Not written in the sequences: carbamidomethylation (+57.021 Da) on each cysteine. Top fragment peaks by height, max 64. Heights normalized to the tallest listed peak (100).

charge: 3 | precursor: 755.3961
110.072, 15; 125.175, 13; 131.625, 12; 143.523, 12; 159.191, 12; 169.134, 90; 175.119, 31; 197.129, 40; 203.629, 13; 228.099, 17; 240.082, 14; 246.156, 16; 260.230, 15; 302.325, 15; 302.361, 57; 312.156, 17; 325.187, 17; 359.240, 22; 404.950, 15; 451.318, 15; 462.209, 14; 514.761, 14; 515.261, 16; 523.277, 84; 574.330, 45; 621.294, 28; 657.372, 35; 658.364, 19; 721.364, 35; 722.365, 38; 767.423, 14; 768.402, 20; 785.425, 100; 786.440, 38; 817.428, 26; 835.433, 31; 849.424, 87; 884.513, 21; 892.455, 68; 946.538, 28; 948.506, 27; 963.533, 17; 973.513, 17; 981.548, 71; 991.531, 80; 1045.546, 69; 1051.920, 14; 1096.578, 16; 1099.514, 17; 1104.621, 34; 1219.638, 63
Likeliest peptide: N(+0.98)GTPLHTLGVIDPVQM(+15.99)SQLAR
Match confidence: 95%
Modifications: deamidation on N1 and oxidation on M16; Bond coverage: 12 of 20; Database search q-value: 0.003; Protein: Mitochondrial 2-methylisocitrate lyase ICL2 (ICL2, Q12031); Organism: Saccharomyces cerevisiae; Neutral mass: 2263.166 Da
What each peak is: immonium H at 110.072; PV-CO internal at 169.134; y1+ at 175.119; PV internal at 197.129; y2+ at 246.156; DPV internal at 312.156; PVQ internal at 325.187; y3+ at 359.240; y9-NH3++ at 514.761; y9-NH3++ isotope at 515.261; y9++ at 523.277; y5+ at 574.330; b6+ at 621.294; y6-CH4SO+ at 657.372; y6+ at 721.364; y7-CH4SO+ at 785.425; b8-H2O+ at 817.428; b8+ at 835.433; y7+ at 849.424; b9+ at 892.455; y8+ at 948.506; a10+ at 963.533; b10-H2O+ at 973.513; y9-CH4SO+ at 981.548; b10+ at 991.531; y9+ at 1045.546; y10-CH4SO+ at 1096.578; b12+ at 1219.638

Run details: The sample material stems from Saccharomyces cerevisiae. Complexome profiling of yeast mitochondria: digitonin-solubilised mitochondrial protein assemblies were separated by blue native gel electrophoresis, the gel lane was cryo-sliced into 0.3 mm slices and each slice was analysed by quantitative LC-MS to build abundance-mass profiles for the mitochondrial proteome. The profiles were used to find assemblies and quality-control factors at the protein import gate. Sample details: material: isolated mitochondria; extract: digitonin-solubilised protein complexes, blue native gel slice; fraction: gel slice 113. Digested with trypsin. Measured on Orbitrap Exploris 480.